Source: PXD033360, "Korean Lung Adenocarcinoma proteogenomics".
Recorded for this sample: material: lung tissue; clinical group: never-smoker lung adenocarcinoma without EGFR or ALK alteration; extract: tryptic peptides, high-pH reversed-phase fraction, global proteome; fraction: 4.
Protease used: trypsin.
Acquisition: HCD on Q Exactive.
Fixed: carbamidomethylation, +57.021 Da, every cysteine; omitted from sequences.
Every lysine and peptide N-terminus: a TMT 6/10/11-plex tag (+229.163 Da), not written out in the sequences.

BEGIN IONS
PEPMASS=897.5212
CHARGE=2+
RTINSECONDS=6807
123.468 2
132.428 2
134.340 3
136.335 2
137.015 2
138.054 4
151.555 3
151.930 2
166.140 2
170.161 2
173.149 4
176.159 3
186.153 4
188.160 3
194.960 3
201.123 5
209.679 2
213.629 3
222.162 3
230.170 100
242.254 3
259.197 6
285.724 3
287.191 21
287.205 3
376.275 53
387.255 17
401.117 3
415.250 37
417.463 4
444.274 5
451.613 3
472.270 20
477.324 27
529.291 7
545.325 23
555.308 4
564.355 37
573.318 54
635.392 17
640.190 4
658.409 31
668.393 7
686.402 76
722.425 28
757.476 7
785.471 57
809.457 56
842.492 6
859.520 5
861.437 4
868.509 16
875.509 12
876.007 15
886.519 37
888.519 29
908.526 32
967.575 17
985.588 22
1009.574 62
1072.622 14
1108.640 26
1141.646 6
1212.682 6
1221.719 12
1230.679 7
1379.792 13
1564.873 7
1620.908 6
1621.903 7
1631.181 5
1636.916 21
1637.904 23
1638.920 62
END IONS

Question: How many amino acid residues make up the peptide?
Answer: It contains 14 residues.

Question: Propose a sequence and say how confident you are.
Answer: GQGTLVTVSSASTK
Probability correct: 99%

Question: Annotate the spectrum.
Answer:
- y1, 376.28
- y2, 477.32
- y3, 564.36
- y4, 635.39
- y5, 722.43
- y6, 809.46
- y7, 908.53
- y8, 1009.57
- y9, 1108.64
- y10, 1221.72
- y12, 1379.79
- b1, 287.19
- b2, 415.25
- b3, 472.27
- b4, 573.32
- b5, 686.40
- b6, 785.47
- b7, 886.52
- b8, 985.59
- b9, 1072.62
- b11, 1230.68
- b4-H2O, 555.31
- b5-H2O, 668.39
- b7-H2O, 868.51
- b8-H2O, 967.58
- b10-H2O, 1141.65
- b11-H2O, 1212.68
- a1, 259.20
- a2, 387.26
- a3, 444.27
- a4, 545.33
- a5, 658.41
- a6, 757.48
- prec-H2O^2+, 888.52
- VT internal, 201.12
- intact tag, 230.17

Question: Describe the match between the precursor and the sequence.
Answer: Using the theoretical m/z of 897.5223, one obtains an error of -1.2 ppm.

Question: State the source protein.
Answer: Immunoglobulin gamma-1 heavy chain (P0DOX5), residues 110 to 123.

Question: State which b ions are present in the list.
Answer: b1, b2, b3, b4, b5, b6, b7, b8, b9 and b11.

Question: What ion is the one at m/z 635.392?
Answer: The peak at m/z 635.392 is y4: the last 4 residues (ASTK), charge 1+.